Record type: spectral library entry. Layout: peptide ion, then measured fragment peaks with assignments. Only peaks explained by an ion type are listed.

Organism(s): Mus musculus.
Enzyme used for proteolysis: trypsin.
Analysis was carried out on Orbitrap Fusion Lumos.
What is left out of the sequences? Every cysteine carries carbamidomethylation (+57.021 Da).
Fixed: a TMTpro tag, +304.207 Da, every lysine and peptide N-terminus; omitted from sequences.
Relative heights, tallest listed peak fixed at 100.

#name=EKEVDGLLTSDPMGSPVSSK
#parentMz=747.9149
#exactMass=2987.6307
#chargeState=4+
169.133|33 <internal PV-CO>
185.092|7 <internal SP>
197.128|16 <internal PV>
201.105|13 <internal PM-CO>
229.100|11 <internal PM>
286.121|9 <internal PMG>
305.214|32 <tag ion>
406.261|14 <a1>
451.319|80 <y1>
498.303|12 <b3++>
538.351|33 <y2>
625.383|98 <y3>
724.451|23 <y4>
821.504|64 <y5>
832.474|6 <b10-NH3++>
1094.667|12 <b4>
1209.696|51 <b5>
1266.716|72 <b6>
1351.806|28 <a7>
1379.801|100 <b7>
1492.884|66 <b8>
1575.917|9 <b9-H2O>
1593.931|11 <b9>
1777.978|19 <b11-H2O>
1795.990|85 <b11>
END
Reliability: 99%

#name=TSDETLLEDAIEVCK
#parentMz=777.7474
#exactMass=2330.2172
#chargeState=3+
197.128|5 <internal TL-H2O>
199.180|6 <internal LL-CO>
215.138|9 <internal TL>
227.175|4 <internal LL>
243.133|17 <internal LE>
245.076|8 <internal DE>
305.214|27 <tag ion>
358.160|16 <internal LED>
406.261|8 <b1>
451.319|74 <y1>
493.292|5 <b2>
608.320|21 <b3>
611.349|70 <y2>
709.367|5 <a4>
710.417|23 <y3>
737.362|34 <b4>
810.414|5 <a5>
820.399|73 <b5-H2O>
821.449|6 <y4-H2O>
838.409|100 <b5>
839.460|21 <y4>
923.498|9 <a6>
933.482|53 <b6-H2O>
951.493|88 <b6>
1064.575|22 <b7>
1193.618|5 <b8>
1308.645|13 <b9>
1379.688|7 <b10>
END
Reliability: 99%

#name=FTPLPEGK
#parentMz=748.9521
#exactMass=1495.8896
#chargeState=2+
120.081|16 <Imm-F>
305.214|55 <tag ion>
424.287|23 <a1>
451.319|68 <y1>
452.282|62 <b1>
508.340|43 <y2>
525.335|13 <a2>
535.320|7 <b2-H2O>
553.329|50 <b2>
637.382|7 <y3>
734.434|100 <y4>
735.471|16 <a4>
763.465|32 <b4>
847.518|9 <y5>
944.569|38 <y6>
END
Reliability: 99%

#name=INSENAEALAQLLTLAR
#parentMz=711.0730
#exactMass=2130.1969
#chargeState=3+
157.133|6 <internal AL-CO>
158.092|7 <y1-NH3>
175.119|22 <y1>
185.128|6 <internal AL>
186.087|5 <internal NA>
200.102|8 <internal AQ>
201.087|12 <internal AE>
215.139|6 <internal LT>
229.129|6 <y2-NH3>
246.155|8 <y2>
305.214|13 <tag ion>
313.186|9 <internal LAQ>
315.129|6 <internal ENA>
331.124|5 <internal NSE>
359.239|10 <y3>
390.303|6 <a1>
418.298|35 <b1>
460.287|29 <y4>
532.340|35 <b2>
573.371|33 <y5>
601.362|18 <b3-H2O>
619.372|32 <b3>
686.454|32 <y6>
720.420|6 <a4>
730.404|19 <b4-H2O>
748.415|64 <b4>
796.503|8 <y7-H2O>
797.487|8 <y7-NH3>
814.513|46 <y7>
862.457|62 <b5>
868.525|4 <y8-NH3>
885.549|82 <y8>
933.494|100 <b6>
998.632|39 <y9>
1045.510|15 <b7-NH3>
1062.536|36 <b7>
1069.669|38 <y10>
1116.547|9 <b8-NH3>
1133.573|39 <b8>
1198.711|18 <y11>
1246.658|6 <b9>
1269.749|4 <y12>
END
Reliability: 99%

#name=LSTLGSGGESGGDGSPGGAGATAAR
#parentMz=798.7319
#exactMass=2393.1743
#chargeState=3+
145.060|5 <internal GS>
155.081|5 <internal PG>
175.118|25 <y1>
202.081|4 <internal GSG>
212.102|6 <internal PGG>
229.129|3 <y2-NH3>
230.077|5 <internal GGD>
283.139|9 <internal PGGA>
305.214|10 <tag ion>
317.108|4 <internal SGGD>
317.193|4 <y3>
390.303|5 <a1>
411.198|3 <internal PGGAGA>
418.298|12 <b1>
505.330|10 <b2>
546.298|9 <y6>
588.367|10 <b3-H2O>
606.377|24 <b3>
674.357|12 <y8>
719.461|18 <b4>
731.378|28 <y9>
776.482|9 <b5>
810.419|3 <y10-H2O>
828.431|100 <y10>
863.514|10 <b6>
920.531|18 <b7>
959.547|4 <b8-H2O>
972.482|18 <y12>
977.554|12 <b8>
1087.515|4 <y13>
1106.596|5 <b9>
1144.529|3 <y14>
1183.545|3 <y15-H2O>
1201.552|6 <y15>
END
Reliability: 99%

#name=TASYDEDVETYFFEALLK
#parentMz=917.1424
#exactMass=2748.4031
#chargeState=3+
120.080|16 <Imm-F>
136.075|24 <Imm-Y>
201.123|3 <internal VE-CO>
229.117|2 <internal VE>
237.123|4 <internal TY-CO>
245.076|8 <internal DE>
249.122|3 <internal FE-CO>
265.118|3 <internal TY>
267.148|6 <internal FF-CO>
277.118|8 <internal FE>
295.143|5 <internal FF>
305.214|12 <tag ion>
348.155|4 <internal FEA>
360.103|10 <internal DED>
406.261|7 <b1>
451.319|71 <y1>
477.298|12 <b2>
523.166|3 <internal YDED>
564.330|21 <b3>
564.403|44 <y2>
677.486|15 <y3>
709.381|4 <b4-H2O>
727.393|22 <b4>
748.523|10 <y4>
842.420|31 <b5>
877.567|8 <y5>
971.462|15 <b6>
1024.633|5 <y6>
1068.479|7 <b7-H2O>
1086.488|100 <b7>
1185.557|38 <b8>
1314.600|19 <b9>
1397.637|22 <b10-H2O>
1415.646|10 <b10>
END
Reliability: 99%